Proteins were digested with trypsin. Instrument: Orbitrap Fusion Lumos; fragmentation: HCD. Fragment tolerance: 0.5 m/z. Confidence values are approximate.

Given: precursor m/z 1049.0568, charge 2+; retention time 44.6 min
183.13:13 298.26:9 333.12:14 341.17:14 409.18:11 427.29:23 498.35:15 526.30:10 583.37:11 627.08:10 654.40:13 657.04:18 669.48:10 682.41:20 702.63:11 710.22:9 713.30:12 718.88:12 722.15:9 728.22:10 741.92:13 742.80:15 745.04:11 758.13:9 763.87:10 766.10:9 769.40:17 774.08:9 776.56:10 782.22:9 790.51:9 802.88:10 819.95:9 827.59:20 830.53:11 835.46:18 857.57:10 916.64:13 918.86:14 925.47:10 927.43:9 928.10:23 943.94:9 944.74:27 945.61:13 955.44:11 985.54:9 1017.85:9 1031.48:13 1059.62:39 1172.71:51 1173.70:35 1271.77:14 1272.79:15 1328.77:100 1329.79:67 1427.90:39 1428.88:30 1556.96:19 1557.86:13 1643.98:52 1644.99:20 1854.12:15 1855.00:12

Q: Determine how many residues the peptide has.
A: Length: 19 residues.

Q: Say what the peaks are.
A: {"y7": 857.57, "y8 +S": 944.74, "y9 +D": 1059.62, "y10 +I": 1172.71, "y11 +V": 1271.77, "y12 +G": 1328.77, "y13 +V": 1427.90, "y14 +E": 1556.96, "y15 +S": 1643.98, "y17 +PI": 1854.12, "b3 +NEP": 341.17, "b7": 769.40, "b9 +GV": 925.47, "y4-H2O": 498.35, "y8 isotope": 945.61, "y10 isotope": 1173.70, "y12 isotope": 1329.79, "y13 isotope": 1428.88, "y14 isotope": 1557.86, "y15 isotope": 1644.99, "y17 isotope": 1855.00}

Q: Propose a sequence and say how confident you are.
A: NEPISEVGVIDSDLLEIVR, 99%

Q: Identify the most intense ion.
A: At m/z 1328.77 the ion is y12, which denotes the last 12 residues (GVIDSDLLEIVR), charge 1+.

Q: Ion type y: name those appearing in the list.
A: y7, y8, y9, y10, y11, y12, y13, y14, y15 and y17.